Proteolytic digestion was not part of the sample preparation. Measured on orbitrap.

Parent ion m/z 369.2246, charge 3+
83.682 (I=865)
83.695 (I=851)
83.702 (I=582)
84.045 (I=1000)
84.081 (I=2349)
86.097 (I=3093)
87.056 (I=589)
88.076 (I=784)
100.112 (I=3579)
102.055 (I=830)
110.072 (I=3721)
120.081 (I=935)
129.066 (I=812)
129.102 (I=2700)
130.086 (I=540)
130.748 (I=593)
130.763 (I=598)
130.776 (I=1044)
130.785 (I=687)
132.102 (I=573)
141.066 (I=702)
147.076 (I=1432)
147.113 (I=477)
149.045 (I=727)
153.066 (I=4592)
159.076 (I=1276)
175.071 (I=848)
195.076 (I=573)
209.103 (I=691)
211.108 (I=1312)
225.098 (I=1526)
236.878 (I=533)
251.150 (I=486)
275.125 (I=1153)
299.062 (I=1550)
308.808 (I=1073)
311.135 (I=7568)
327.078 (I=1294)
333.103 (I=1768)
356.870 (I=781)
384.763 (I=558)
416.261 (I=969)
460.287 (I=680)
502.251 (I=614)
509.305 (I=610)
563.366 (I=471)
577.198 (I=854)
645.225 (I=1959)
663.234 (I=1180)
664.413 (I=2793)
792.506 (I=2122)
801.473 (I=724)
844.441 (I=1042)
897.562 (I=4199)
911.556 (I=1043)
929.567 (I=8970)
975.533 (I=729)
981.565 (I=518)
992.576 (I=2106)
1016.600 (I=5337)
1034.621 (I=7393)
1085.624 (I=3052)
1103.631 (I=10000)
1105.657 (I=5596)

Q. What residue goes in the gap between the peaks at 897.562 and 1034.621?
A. Gap of 137.059 observed, consistent with residue mass 137.059 for histidine (H).

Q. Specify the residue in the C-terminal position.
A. Leucine or isoleucine, i.e. L/I.

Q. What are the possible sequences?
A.
1. AHERVPRKL: almost certain, 98%

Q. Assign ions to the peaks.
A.
132.10	y1
384.76	y6^2
897.56	y7
1034.62	y8
209.10	b2
509.31	y8-NH3^2
1105.66	p
84.05	immonium E-H2O
84.08	immonium K-NH3
86.10	immonium L/I
102.06	immonium E
110.07	immonium H

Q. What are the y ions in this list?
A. y1, y6, y7 and y8.